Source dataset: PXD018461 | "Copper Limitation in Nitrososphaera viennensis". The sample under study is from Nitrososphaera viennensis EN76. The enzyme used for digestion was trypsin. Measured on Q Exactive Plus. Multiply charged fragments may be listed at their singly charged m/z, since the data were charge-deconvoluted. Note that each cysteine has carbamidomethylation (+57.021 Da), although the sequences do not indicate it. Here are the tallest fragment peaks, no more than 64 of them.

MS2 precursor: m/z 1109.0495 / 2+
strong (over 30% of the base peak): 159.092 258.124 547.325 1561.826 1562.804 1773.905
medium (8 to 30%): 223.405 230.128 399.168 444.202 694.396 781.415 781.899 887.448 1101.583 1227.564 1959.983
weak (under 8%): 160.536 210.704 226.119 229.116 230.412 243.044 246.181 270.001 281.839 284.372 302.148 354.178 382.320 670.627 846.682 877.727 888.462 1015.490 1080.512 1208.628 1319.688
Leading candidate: WAWPDPQQYLTHFPGFVK (confidence 0.90)
Theoretical neutral mass: 2216.0843 Da
Precursor mass error: +0.0 ppm
Share of listed intensity explained: 74%
Source protein: Acetyltransferase-like protein (NVIE_028850, A0A060HPV0)
Protein's organism: Nitrososphaera viennensis
Neutral mass: 2216.084 Da
Ion assignments: 246.181 = y2 +VK, 547.325 = y5 +PGF, 694.396 = y6 +F, 1561.826 = y13, 781.415 = y13 2+, 1773.905 = y15 +PD, 887.448 = y15 2+, 1959.983 = y16 +W, 258.124 = b2 +WA, 444.202 = b3 +W, 1319.688 = y11-NH3, 230.128 = a2, 226.119 = internal PQ, 302.148 = internal FPG, 354.178 = internal PQQ, 399.168 = internal WPD, 159.092 = immonium W